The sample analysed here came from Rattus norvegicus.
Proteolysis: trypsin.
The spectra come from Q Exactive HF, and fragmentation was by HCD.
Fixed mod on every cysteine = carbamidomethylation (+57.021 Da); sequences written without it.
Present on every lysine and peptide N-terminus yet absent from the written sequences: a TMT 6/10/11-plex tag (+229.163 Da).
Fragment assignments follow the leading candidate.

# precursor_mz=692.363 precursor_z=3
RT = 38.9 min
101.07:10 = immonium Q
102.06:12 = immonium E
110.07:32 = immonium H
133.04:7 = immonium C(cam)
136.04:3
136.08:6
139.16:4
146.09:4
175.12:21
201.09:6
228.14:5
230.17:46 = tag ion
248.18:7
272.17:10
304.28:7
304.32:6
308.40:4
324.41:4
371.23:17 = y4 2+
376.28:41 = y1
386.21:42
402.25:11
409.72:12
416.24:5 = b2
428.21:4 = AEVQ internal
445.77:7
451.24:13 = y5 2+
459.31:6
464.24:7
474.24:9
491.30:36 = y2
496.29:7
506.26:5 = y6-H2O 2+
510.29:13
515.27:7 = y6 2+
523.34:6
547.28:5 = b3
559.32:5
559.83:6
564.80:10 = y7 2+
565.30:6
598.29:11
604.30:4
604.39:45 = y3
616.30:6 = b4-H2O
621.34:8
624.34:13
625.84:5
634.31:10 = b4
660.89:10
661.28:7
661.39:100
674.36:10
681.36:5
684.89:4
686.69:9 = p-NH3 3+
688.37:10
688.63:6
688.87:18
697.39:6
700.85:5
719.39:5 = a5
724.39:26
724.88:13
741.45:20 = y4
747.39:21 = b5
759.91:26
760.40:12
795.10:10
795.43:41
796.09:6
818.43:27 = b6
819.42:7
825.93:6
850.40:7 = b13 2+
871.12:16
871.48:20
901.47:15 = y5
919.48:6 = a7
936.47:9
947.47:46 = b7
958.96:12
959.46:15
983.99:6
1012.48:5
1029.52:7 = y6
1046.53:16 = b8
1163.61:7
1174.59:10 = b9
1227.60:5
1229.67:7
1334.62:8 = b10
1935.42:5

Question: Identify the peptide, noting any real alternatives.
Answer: GEMSLAEVQCHLDK - 0.99

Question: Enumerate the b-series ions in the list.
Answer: b2, b3, b4, b5, b6, b7, b8, b9, b10 and b13.

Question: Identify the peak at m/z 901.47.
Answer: You are looking at y5 at m/z 901.47, which corresponds to the last 5 residues (CHLDK), charge 1+.

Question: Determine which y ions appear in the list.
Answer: y1, y2, y3, y4, y5, y6 and y7.